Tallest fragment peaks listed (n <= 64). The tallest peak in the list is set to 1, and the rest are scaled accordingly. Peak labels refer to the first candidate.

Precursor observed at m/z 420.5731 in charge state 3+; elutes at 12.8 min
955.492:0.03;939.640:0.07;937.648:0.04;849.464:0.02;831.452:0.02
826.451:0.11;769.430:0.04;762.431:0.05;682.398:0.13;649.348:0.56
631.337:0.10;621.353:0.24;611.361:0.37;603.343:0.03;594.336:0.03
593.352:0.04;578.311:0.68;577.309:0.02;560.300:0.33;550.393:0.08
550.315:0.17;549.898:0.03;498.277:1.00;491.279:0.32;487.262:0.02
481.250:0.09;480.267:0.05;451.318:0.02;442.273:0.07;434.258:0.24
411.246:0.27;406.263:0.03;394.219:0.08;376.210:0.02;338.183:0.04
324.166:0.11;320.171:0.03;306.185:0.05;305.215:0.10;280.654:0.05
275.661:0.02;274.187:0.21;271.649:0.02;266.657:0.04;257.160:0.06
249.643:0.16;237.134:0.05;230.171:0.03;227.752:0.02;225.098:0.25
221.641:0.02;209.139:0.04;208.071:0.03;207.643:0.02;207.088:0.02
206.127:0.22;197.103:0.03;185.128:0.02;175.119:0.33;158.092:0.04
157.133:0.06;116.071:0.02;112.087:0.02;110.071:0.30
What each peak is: y1 +R (175.119); y2 +V (274.187); y3 +H (411.246); y3 2+ (206.127); y4 +S (498.277); y4 2+ (249.643); y5 +L (611.361); y5 2+ (306.185); y6 +A (682.398); y7 +S (769.430); y8 +G (826.451); b1 +(tmtpro)-E (434.258); b2 +G (491.279); b3 +S (578.311); b4 +A (649.348); b5 +L (762.431); b6 +S (849.464); y1-NH3 (158.092); y2-NH3 (257.160); y3-NH3 (394.219); y4-H2O (480.267); y4-NH3 (481.250); y5-H2O (593.352); y5-NH3 (594.336); y7-H2O 2+ (376.210); b3-H2O (560.300); b4-H2O (631.337); b6-H2O (831.452); a1 (406.263); a3 (550.315); a4 (621.353); int(AL-CO) (157.133); int(AL) (185.128); int(SH-CO) (197.103); int(SH-H2O) (207.088); int(HV-CO) (209.139); int(SH) (225.098); int(HV) (237.134); int(LSH-H2O) (320.171); int(SHV) (324.166); int(LSH) (338.183); imm. H (110.071); imm. R-NH3 (112.087); cleaved tag (305.215)
Ranked matches:
  (tmtpro)-EGSALSHVR - 99%
PTMs: a TMTpro tag on the N-terminus
Explained intensity: 91%
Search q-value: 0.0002
From protein: Protein LSM12 (LSM12, Q3MHD2)
Position in protein: 155-163
Precursor neutral mass: 1258.697 Da
Order not shown by the fragments: none

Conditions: Source species: Homo sapiens. Recorded for this sample: material: cells. Protein cleavage by trypsin. Method used for fragmentation: HCD.